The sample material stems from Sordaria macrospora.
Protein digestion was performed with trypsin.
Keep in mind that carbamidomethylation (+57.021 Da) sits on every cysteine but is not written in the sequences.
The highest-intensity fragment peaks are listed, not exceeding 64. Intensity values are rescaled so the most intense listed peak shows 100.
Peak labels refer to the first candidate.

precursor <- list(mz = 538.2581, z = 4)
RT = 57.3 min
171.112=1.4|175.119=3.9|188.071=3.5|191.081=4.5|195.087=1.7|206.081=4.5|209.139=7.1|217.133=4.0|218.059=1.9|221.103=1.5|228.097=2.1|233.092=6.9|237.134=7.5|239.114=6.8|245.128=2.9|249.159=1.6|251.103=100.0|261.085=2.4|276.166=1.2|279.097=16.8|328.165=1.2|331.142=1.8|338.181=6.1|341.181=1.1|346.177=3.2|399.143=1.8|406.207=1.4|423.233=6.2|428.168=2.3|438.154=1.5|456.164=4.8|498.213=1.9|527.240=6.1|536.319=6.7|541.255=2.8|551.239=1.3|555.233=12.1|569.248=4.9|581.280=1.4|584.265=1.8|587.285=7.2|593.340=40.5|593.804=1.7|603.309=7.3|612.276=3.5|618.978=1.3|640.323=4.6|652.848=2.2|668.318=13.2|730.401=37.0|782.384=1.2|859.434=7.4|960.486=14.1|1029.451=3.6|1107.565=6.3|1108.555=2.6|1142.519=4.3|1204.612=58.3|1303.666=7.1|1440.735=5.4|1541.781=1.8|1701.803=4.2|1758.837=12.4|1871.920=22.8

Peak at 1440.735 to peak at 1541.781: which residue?
Gap 101.046: threonine (T), residue mass 101.048.

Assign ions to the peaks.
y1: 175.119
y2: 276.166
y3: 423.233
y4: 536.319
y5: 593.340
y6: 730.401
y7: 859.434
y8: 960.486
y9: 1107.565
y10: 1204.612
y11: 1303.666
y12: 1440.735
y13: 1541.781
y14: 1701.803
y15: 1758.837
y16: 1871.920
b2: 279.097
y3-NH3: 406.207
y10-H2O^2: 593.804
b2-H2O: 261.085
a2: 251.103
internal-LG: 171.112
internal-HG: 195.087
internal-HV-CO: 209.139
internal-PF-CO: 217.133
internal-GC: 218.059
internal-TH-H2O: 221.103
internal-HV: 237.134
internal-TH: 239.114
internal-PF: 245.128
internal-PFT-H2O: 328.165
internal-LGC: 331.142
internal-THV: 338.181
internal-PFT: 346.177
internal-CTH: 399.143
internal-GCTH: 456.164
internal-CTHV: 498.213
internal-PFTEH: 612.276

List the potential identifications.
DYLGCTHVPFTEHGIFTR - very strong, 99%

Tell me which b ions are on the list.
b2.

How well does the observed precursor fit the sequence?
Compared with the calculated m/z (538.2586), the error amounts to -0.8 ppm.